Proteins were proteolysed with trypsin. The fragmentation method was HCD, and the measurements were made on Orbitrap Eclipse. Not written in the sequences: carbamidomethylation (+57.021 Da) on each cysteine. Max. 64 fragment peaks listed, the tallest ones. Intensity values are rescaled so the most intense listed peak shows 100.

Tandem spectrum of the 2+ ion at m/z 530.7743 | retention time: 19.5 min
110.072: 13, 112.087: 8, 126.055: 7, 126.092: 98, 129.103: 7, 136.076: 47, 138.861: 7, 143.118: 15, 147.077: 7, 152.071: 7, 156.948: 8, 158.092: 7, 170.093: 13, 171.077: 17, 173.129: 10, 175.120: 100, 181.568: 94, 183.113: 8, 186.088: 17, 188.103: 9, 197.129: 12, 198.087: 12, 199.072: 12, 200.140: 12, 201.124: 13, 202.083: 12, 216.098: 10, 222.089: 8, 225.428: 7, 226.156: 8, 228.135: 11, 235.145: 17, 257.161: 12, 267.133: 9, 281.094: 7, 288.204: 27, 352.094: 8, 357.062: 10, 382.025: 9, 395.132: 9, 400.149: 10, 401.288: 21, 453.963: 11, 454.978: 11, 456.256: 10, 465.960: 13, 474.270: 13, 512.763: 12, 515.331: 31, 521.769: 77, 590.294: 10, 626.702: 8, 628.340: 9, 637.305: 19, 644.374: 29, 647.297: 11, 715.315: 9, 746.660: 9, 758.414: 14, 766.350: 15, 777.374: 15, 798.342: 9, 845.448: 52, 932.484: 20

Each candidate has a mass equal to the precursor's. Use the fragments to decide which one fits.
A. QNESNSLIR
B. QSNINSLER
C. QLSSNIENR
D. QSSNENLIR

D.

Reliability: 0.99
Identified fragments: immonium R-NH3 = 112.087, y1-NH3+ = 158.092, y1+ = 175.120, a2+ = 188.103, b2-H2O+ = 198.087, b2-NH3+ = 199.072, b2+ = 216.098, y2+ = 288.204, b4-NH3+ = 400.149, y3+ = 401.288, y4+ = 515.331, p-H2O++ = 521.769, y5+ = 644.374, y6+ = 758.414, y7+ = 845.448, y8+ = 932.484